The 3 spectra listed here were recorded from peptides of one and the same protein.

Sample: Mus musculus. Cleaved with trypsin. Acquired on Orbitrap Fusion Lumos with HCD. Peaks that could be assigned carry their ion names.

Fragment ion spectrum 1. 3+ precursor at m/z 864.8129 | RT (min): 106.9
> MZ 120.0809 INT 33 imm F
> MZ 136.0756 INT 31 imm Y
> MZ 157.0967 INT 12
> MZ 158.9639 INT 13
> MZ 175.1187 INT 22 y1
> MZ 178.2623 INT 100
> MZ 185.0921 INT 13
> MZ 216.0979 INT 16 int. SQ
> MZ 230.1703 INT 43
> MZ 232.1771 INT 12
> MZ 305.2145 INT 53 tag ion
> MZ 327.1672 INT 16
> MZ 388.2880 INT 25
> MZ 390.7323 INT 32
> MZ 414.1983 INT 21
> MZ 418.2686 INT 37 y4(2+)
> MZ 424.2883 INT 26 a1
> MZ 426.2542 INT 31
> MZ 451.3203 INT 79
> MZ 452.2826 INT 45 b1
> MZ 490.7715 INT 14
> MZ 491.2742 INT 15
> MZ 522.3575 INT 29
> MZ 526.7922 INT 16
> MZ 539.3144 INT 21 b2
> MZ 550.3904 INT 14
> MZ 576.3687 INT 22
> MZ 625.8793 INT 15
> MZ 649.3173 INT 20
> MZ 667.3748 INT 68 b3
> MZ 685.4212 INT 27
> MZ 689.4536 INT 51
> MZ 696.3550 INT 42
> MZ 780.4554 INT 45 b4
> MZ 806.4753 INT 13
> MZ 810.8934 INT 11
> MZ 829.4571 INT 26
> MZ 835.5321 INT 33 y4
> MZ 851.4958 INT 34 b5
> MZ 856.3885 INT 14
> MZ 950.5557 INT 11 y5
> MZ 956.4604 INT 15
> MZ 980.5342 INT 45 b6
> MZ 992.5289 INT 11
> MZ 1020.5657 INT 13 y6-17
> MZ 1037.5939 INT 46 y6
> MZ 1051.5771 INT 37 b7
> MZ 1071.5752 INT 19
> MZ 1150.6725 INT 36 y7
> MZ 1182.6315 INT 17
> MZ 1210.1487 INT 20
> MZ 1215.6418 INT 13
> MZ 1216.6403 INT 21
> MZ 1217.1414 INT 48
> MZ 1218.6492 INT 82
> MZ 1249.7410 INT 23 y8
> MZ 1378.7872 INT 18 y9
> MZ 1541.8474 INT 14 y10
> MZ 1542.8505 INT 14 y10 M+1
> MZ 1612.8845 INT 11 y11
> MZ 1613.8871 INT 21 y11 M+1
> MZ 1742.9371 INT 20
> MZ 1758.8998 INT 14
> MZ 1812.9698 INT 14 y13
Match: (tmtpro)-FSQLAEAYEVLSDEVK(tmtpro)R
Match probability: 99%
Other candidates: -

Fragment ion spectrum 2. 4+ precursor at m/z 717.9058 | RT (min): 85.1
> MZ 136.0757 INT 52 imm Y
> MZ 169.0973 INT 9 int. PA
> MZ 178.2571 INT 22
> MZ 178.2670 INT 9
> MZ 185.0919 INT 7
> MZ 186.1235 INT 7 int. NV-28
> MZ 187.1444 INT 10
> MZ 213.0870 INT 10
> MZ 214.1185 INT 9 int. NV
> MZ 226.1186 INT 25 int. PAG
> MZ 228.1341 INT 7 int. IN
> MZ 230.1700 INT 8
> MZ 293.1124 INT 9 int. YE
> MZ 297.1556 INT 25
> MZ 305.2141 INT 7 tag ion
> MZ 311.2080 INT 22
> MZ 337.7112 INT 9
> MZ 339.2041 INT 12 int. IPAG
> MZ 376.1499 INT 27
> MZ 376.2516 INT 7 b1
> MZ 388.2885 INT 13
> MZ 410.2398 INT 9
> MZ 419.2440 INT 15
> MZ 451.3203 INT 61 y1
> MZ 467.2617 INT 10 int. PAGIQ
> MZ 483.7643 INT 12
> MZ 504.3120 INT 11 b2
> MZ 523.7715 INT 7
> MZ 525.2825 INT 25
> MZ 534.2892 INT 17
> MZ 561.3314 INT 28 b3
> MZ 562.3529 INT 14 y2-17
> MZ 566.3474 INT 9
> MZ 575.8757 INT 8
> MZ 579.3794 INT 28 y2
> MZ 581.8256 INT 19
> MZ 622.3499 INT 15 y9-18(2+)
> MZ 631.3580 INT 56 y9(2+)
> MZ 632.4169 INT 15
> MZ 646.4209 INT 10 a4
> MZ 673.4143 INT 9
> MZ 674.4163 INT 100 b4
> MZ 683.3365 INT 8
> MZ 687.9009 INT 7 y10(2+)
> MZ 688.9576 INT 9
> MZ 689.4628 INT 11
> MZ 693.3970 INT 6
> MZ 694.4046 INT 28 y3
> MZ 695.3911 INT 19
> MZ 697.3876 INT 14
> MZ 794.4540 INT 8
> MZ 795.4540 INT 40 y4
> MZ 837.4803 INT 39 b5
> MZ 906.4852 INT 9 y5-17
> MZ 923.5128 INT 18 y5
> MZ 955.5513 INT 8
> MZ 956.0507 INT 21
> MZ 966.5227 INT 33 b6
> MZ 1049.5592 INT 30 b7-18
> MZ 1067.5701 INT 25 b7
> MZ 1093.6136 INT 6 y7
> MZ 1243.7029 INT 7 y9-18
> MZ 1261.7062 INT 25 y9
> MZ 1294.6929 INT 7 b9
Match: (tmtpro)-AQGLYETINVTIPAGIQTDQK(tmtpro)
Match probability: 99%
Other candidates: -

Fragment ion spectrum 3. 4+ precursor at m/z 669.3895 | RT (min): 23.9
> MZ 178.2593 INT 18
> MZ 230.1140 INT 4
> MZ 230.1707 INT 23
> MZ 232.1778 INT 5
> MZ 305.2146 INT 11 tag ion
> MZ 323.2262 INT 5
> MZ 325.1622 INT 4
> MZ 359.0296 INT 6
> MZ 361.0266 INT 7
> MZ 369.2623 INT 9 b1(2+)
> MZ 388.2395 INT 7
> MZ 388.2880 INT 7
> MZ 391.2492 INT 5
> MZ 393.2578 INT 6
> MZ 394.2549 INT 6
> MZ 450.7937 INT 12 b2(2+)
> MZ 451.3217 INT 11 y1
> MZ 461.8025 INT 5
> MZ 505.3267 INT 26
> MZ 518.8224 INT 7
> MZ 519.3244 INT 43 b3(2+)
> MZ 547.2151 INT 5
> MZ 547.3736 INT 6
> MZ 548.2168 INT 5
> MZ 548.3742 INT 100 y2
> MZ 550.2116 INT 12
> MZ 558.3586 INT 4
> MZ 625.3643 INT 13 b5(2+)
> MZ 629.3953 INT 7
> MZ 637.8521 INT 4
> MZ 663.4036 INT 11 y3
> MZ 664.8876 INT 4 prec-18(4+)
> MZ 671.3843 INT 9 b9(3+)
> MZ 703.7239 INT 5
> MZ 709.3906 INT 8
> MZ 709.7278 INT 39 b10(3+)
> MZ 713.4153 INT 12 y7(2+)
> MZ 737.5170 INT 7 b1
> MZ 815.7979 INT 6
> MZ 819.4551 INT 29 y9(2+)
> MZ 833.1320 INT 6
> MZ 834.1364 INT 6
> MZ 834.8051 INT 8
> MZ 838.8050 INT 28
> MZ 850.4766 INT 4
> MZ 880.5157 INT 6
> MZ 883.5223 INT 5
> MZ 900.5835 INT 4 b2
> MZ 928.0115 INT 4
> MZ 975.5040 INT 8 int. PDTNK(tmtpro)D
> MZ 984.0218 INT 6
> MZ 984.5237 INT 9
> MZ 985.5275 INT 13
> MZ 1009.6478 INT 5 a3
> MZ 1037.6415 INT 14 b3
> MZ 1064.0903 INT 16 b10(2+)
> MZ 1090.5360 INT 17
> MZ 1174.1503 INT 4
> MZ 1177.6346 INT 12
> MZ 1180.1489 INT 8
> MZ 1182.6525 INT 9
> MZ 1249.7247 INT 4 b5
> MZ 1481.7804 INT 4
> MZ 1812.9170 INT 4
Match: (tmtpro)-K(tmtpro)YHPDTNK(tmtpro)DDPK(tmtpro)
Match probability: 99%
Other candidates: -

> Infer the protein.
DnaJ homolog subfamily A member 3, mitochondrial (Dnaja3, Q99M87).

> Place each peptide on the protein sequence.
KYHPDTNKDDPK (119-130), FSQLAEAYEVLSDEVKR (135-151), AQGLYETINVTIPAGIQTDQK (365-385).

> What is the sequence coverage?
The coverage comes to 50 of 480 residues, or 10%.